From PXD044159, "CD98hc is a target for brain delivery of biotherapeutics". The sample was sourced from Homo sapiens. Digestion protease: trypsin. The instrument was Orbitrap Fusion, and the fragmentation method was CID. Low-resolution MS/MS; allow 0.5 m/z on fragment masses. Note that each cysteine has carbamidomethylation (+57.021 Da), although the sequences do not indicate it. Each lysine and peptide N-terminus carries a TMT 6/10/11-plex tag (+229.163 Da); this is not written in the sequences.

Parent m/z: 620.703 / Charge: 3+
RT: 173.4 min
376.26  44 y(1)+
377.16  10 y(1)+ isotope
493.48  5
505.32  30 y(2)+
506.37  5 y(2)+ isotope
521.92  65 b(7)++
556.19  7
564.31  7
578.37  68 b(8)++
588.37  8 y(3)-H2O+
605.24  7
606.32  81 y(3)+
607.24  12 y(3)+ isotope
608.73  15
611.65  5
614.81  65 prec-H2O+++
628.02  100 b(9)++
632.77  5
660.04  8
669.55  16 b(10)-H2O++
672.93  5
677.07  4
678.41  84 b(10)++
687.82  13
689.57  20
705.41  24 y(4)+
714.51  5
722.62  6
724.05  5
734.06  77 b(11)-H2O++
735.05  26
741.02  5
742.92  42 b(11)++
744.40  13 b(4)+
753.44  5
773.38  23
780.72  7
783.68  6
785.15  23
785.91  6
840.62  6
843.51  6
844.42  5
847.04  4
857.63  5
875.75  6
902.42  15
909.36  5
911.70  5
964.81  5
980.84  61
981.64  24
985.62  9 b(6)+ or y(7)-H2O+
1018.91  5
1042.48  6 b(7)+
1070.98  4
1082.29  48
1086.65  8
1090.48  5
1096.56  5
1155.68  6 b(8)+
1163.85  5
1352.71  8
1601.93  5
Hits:
* SWQILQGLVTEK, secure
PTMs: only the fixed ones; Calculated mass: 1859.0922 Da; Matched intensity: 62%; Protein match: Nesprin-1 (SYNE1, Q8NF91); Observed mass: 1859.087 Da